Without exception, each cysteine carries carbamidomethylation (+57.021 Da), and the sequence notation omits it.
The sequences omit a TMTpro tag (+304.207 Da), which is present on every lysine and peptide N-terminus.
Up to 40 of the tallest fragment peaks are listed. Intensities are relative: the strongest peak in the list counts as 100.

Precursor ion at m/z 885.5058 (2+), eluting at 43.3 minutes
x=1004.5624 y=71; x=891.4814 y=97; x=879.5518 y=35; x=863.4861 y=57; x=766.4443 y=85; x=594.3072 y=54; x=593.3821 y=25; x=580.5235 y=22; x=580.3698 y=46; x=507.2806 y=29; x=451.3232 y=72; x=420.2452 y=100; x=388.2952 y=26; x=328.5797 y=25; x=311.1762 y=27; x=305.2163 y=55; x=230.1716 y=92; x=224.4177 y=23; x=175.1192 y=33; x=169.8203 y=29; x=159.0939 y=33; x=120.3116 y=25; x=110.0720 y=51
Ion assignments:
| m/z | ion |
|---|---|
| 451.3232 | y1 |
| 580.3698 | y2 |
| 766.4443 | y3 |
| 420.2452 | b1 |
| 507.2806 | b2 |
| 594.3072 | b3 |
| 891.4814 | b6 |
| 1004.5624 | b7 |
| 863.4861 | a6 |
| 159.0939 | immonium W |
| 305.2163 | whole tag |
Candidate peptides:
1. DSSPSLIWEK (firm)
PTMs: only the fixed ones | Chemical formula: C68[13C]14H130N14[15N]4O24 | Precursor error: +6.4 ppm | Intensity explained: 63% | Bond coverage: 7 of 9 | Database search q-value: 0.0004 | Species: Mus musculus | Observed mass: 1768.997 Da

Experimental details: The origin of the sample is Mus musculus. The sample: material: medial prefrontal cortex. The protease here was trypsin. Instrument | Orbitrap Fusion Lumos.